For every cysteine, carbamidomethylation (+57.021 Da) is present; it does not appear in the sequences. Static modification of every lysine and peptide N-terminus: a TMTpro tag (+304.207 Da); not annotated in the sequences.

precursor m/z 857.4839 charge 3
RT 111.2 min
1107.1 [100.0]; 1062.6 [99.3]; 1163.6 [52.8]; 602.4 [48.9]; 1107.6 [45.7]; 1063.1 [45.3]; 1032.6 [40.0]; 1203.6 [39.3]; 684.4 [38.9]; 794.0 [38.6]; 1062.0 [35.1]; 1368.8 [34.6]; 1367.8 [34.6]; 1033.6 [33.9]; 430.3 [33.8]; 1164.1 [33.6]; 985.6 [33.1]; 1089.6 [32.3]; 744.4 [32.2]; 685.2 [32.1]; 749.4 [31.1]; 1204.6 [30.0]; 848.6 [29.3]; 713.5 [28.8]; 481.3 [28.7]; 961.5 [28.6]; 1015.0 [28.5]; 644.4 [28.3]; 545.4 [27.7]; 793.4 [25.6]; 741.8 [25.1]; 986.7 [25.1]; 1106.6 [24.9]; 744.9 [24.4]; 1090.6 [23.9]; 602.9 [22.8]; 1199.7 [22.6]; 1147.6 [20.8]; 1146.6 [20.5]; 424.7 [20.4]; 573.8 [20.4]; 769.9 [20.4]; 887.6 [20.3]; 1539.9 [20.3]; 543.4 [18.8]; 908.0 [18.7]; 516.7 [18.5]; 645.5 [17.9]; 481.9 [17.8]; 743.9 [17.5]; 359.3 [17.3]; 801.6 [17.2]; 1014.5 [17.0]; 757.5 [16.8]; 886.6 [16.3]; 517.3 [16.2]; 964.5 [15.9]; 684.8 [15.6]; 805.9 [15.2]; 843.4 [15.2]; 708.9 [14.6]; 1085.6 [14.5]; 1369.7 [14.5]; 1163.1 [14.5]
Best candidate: ESVEVLAGGGPADVVELTLALAR [very strong]
Mods: only the fixed ones
Chemical formula: C107[13C]7H193N27[15N]2O37
Theoretical neutral mass: 2569.4288 Da
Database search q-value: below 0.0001
Peak annotations: y3 (359.3); y4 (430.3); y5 (543.4); y6 (644.4); y7 (757.5); y8 (886.6); y9 (985.6); y11 (1199.7); y13 (1367.8); y13²⁺ (684.4); y15²⁺ (741.8); y16²⁺ (769.9); y17²⁺ (805.9); b4 (749.4); b5 (848.6); b6 (961.5); b6²⁺ (481.3); b7 (1032.6); b8 (1089.6); b9 (1146.6); b9²⁺ (573.8); b10 (1203.6); b13²⁺ (743.9); b14²⁺ (793.4); b15²⁺ (843.4); b17²⁺ (964.5); b18²⁺ (1015.0); b20²⁺ (1106.6); b21²⁺ (1163.6); b19-H2O²⁺ (1062.0); b3-H2O or b10²⁺ (602.4); y9 M+1 (986.7); b8 M+1 (1090.6); b10 M+1 (1204.6); y13 M+1 (1368.8)

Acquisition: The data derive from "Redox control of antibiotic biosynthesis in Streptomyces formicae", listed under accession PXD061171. The analysed material came from Streptomyces formicae. Recorded for this sample: material: whole-cell biomass; medium: SFM agar; time: 5 days growth. The peptides come from proteins digested with trypsin. Run on Orbitrap Eclipse, fragmented with CID. The fragment scans are low resolution (about ±0.5 m/z).